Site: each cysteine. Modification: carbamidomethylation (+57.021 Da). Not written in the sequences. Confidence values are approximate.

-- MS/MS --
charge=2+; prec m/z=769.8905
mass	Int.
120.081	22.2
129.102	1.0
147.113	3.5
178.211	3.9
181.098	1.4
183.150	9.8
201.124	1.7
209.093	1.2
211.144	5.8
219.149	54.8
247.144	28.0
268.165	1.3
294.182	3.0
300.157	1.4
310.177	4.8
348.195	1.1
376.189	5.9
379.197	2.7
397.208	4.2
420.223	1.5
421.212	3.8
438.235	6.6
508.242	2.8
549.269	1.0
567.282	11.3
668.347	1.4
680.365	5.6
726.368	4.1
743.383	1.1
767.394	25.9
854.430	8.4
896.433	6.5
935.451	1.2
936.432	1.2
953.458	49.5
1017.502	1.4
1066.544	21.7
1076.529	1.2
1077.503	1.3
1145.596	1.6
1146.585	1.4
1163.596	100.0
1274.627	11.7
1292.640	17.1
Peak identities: 1163.596 -> y10+ | 219.149 -> a2+ | 953.458 -> y8+ | 247.144 -> b2+ | 767.394 -> y6+ | 120.081 -> imm F | 1066.544 -> y9+ | 1292.640 -> y11+ | 1274.627 -> y11-H2O+ | 567.282 -> y4+ | 183.150 -> int PL-CO | 438.235 -> y3+ | 896.433 -> y7+ | 376.189 -> b3+ | 211.144 -> int PL | 680.365 -> y5+ | 310.177 -> y2+ | 397.208 -> int EPLG | 421.212 -> y3-NH3+ | 147.113 -> y1+ | 201.124 -> int SL | 1145.596 -> y10-H2O+ | 420.223 -> y3-H2O+ | 300.157 -> int LGE | 268.165 -> int PLG | 936.432 -> y8-NH3+ | 935.451 -> y8-H2O+ | 348.195 -> a3+ | 129.102 -> y1-H2O+ | 549.269 -> y4-H2O+
Top hit: FVEPLGESLEQYK
How sure: 0.99
Not ruled out: none
Calculated mass: 1537.7664 Da | Precursor neutral mass: 1537.766 Da

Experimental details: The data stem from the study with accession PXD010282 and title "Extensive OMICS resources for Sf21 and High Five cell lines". Organisms in this study: Spodoptera frugiperda and Trichoplusia ni. Sample details: strain: High Five; material: cells; extract: tryptic peptides, high pH reversed-phase prefractionated; method: MaxQuant Andromeda peak list, HCD FTMS. Protease for the digest: trypsin. Processing: isotope clusters collapsed and converted to charge 1; other peaks left as measured.